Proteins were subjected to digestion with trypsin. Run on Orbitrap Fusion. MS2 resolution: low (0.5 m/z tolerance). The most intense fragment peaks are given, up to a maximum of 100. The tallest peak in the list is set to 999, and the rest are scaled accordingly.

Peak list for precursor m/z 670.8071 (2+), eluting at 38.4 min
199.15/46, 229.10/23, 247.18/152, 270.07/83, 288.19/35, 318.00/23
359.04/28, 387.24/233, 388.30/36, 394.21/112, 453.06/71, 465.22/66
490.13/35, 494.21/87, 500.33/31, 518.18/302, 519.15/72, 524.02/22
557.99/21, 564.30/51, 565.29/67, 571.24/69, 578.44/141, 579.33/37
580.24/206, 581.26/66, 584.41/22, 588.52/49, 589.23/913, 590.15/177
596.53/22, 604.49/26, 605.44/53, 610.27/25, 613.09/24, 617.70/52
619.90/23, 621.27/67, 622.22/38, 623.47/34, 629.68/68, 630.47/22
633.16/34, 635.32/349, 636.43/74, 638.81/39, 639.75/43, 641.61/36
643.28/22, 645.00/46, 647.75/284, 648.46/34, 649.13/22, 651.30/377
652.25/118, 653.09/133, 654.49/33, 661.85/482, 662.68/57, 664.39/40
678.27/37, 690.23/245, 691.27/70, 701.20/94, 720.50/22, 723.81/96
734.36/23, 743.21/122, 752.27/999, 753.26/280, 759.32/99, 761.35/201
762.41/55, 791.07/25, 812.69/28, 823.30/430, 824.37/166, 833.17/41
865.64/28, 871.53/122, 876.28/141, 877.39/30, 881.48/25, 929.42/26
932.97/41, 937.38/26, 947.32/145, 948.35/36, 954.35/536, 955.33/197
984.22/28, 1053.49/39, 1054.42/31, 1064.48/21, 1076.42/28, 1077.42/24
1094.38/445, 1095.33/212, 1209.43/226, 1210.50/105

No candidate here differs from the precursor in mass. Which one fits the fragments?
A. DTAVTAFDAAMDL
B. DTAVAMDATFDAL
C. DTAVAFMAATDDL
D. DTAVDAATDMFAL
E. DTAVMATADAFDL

E fits best. Matched fragment ions of the b and y series: 8 for A, 10 for B, 8 for C, 6 for D and 19 for E.

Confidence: near certain, 99%
Annotated peaks:
229.10	y2-H2O+
247.18	y2+
270.07	b3-H2O+
288.19	b3+
359.04	a4+
387.24	b4+
388.30	b4+ isotope
394.21	y3+
465.22	y4+
490.13	a5+
518.18	b5+
519.15	b5+ isotope
571.24	b6-H2O+
580.24	y5+
581.26	y5+ isotope
589.23	b6+
590.15	b6+ isotope
633.16	y6-H2O+
651.30	y6+
652.25	y6+ isotope
661.85	precursor-H2O++
690.23	b7+
691.27	b7+ isotope
734.36	y7-H2O+
743.21	b8-H2O+
752.27	y7+
753.26	y7+ isotope
761.35	b8+
762.41	b8+ isotope
823.30	y8+
824.37	y8+ isotope
876.28	b9+
877.39	b9+ isotope
929.42	b10-H2O+
947.32	b10+
948.35	b10+ isotope
954.35	y9+
955.33	y9+ isotope
1053.49	y10+
1054.42	y10+ isotope
1076.42	b11-H2O+
1077.42	b11-H2O+ isotope
1094.38	b11+
1095.33	b11+ isotope
1209.43	b12+
1210.50	b12+ isotope